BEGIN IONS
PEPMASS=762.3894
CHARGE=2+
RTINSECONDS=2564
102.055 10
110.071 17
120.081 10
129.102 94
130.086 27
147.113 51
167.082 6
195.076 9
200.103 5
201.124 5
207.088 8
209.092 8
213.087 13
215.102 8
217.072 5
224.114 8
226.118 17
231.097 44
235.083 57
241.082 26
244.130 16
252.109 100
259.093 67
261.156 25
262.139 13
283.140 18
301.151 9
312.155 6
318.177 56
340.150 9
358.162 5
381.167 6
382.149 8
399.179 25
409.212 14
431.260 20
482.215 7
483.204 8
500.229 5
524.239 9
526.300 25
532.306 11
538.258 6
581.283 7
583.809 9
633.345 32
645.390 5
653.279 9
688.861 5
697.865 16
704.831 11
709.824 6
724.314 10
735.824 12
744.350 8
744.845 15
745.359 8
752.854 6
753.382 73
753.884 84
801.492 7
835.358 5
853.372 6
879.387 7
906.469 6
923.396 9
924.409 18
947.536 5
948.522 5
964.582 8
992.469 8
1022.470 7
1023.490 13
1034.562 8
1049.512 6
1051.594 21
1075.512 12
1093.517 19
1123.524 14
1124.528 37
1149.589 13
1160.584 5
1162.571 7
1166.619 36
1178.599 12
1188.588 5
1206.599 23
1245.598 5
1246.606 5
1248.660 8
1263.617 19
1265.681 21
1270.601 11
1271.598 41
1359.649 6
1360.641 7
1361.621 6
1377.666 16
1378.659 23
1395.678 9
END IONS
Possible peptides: {"EEVDSYRITIGNK": "99%"}
PTMs: none; Formula: C65H106N18O24; Monoisotopic mass: 1522.7627 Da; Precursor mass error: +1.0 ppm; Backbone bonds with an ion: 11 of 12; Observed mass: 1522.764 Da; Residues whose order the peaks leave open: S5-Y6
Peak labels: 147.113: y1; 261.156: y2; 318.177: y3; 431.260: y4; 532.306: y5; 645.390: y6; 801.492: y7; 1051.594: y9; 526.300: y9^2+; 1166.619: y10; 583.809: y10^2+; 1265.681: y11; 633.345: y11^2+; 697.865: y12^2+; 259.093: b2; 358.162: b3; 879.387: b7; 992.469: b8; 1093.517: b9; 1206.599: b10; 1263.617: b11; 1377.666: b12; 129.102: y1-H2O; 130.086: y1-NH3; 244.130: y2-NH3; 301.151: y3-NH3; 947.536: y8-NH3; 1034.562: y9-NH3; 1149.589: y10-NH3; 1248.660: y11-NH3; 688.861: y12-H2O^2+; 241.082: b2-H2O; 340.150: b3-H2O; 1075.512: b9-H2O; 538.258: b9-H2O^2+; 1188.588: b10-H2O; 1245.598: b11-H2O; 1246.606: b11-NH3; 1359.649: b12-H2O; 1360.641: b12-NH3; 102.055: a1; 231.097: a2; 1178.599: a10; 753.382: parent-H2O^2+; 753.884: parent-NH3^2+; 215.102: int VD; 1378.659: b12 M+1

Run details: The sample was taken from Homo sapiens. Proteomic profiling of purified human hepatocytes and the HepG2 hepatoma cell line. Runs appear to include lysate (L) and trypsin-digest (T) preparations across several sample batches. Conditions of this sample: method: Q Exactive, LC-MS/MS. Digestion protease: trypsin. Fragmentation | HCD.